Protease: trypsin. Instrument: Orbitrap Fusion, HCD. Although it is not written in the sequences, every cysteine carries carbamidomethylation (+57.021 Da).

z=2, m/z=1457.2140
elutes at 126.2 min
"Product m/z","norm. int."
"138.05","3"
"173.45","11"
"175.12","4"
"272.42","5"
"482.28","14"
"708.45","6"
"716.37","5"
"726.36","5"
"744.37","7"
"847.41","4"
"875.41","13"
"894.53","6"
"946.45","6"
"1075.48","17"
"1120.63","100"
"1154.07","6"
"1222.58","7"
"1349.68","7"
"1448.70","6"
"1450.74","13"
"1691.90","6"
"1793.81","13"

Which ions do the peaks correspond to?
175.12 y1
482.28 y4
708.45 y6
894.53 y7
1120.63 y9
1349.68 y12
1450.74 y13
1691.90 y15
1154.07 y20 2+
744.37 b7
875.41 b8
946.45 b9
1075.48 b10
1222.58 b11
1793.81 b17
726.36 b7-H2O
716.37 a7
847.41 a8
1448.70 precursor-NH3 2+

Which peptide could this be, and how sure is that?
SYLVGSHMAEFLQTGGDPEWLLGLHR
Reliability: 90%